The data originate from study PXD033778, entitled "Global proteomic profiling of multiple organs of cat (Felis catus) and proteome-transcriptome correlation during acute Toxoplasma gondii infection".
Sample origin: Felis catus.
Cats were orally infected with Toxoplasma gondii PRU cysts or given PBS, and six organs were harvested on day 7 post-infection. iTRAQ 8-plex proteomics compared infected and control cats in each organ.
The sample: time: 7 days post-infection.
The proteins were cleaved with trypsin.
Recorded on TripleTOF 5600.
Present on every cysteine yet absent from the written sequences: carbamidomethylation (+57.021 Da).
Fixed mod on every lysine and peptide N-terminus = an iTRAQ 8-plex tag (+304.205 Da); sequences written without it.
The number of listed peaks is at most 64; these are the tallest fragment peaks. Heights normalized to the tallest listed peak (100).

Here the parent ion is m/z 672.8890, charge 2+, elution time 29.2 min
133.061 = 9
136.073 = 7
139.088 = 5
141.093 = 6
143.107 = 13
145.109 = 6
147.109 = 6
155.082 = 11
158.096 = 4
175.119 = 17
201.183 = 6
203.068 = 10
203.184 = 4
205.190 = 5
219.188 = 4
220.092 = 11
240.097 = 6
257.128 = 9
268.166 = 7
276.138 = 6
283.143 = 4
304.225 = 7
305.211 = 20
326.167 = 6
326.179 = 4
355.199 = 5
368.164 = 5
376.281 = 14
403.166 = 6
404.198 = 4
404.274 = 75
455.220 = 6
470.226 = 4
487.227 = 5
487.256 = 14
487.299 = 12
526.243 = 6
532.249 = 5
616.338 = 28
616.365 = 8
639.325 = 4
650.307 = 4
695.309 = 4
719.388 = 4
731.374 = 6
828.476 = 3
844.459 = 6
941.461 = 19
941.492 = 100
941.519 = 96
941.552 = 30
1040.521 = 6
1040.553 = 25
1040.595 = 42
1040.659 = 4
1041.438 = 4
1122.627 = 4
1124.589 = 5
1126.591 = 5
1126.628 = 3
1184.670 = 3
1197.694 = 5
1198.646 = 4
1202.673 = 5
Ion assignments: 175.119 (y1), 487.299 (y4), 616.338 (y5), 731.374 (y6), 844.459 (y7), 941.492 (y8), 404.274 (b1), 376.281 (a1), 305.211 (cleaved tag)
Putative peptide: VPLDEALQR - secure
Mods: only the fixed ones
Monoisotopic mass: 1343.7716 Da
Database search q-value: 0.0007
Species: Felis catus
Residues the ladder does not order: A6-Q8